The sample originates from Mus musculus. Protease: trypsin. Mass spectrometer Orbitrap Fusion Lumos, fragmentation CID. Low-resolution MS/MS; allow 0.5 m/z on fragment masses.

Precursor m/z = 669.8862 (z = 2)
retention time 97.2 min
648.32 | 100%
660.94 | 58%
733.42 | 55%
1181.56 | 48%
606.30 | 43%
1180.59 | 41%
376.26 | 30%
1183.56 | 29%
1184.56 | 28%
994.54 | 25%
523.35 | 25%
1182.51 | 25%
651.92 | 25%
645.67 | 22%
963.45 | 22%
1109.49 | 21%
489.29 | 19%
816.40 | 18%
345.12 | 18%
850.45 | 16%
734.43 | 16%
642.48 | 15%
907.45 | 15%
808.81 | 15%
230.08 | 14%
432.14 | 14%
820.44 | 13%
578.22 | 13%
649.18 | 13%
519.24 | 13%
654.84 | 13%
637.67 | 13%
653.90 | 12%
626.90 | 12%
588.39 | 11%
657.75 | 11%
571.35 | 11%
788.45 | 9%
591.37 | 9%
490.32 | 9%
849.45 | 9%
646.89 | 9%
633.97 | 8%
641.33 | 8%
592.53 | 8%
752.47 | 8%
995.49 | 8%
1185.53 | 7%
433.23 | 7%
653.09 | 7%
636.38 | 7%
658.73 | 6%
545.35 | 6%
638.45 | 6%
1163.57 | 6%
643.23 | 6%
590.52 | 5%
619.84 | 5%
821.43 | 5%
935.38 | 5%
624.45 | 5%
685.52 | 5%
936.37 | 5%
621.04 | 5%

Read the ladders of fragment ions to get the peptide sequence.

Precursor at m/z 669.8862 and 2+, hence neutral mass 1337.758 Da.

The y ladder begins at 19.018 (water plus a proton) and is read from the C-terminus:
y1 376.26: +357.24 = K(+229.16)
y2 523.35: +147.09 = F
y3 636.38: +113.03 = L/I
y4 733.42: +97.04 = P
y5 820.44: +87.02 = S
y6 907.45: +87.01 = S
y7 994.54: +87.09 = S
The last y ion falls 344.23 short of MH+, which corresponds to D with the terminal +229.16

With a proton (1.007) as the starting point, the b ladder from the N-terminus reads:
b1 345.12: +344.11 = D with the terminal +229.16
b2 432.14: +87.02 = S
b3 519.24: +87.10 = S
b4 606.30: +87.06 = S
b6 816.40: +210.10 = tentatively L/I + P, order unknown
b7 963.45: +147.05 = F
MH+ less water exceeds the last b ion by 357.30, corresponding to K(+229.16)

The matching sequence is [TMT6plex]-DSSSPIFK[TMT6plex], which has a calculated mass of 1337.760 Da. The masses do not tell L from I, so that choice is not read from the ladders.

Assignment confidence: near certain
Identified fragments: 376.26 -> y1, 523.35 -> y2, 636.38 -> y3, 733.42 -> y4, 820.44 -> y5, 907.45 -> y6, 994.54 -> y7, 345.12 -> b1, 432.14 -> b2, 519.24 -> b3, 606.30 -> b4, 816.40 -> b6, 963.45 -> b7, 578.22 -> a4, 935.38 -> a7, 660.94 -> precursor-H2O++, 734.43 -> y4 13C, 821.43 -> y5 13C, 995.49 -> y7 13C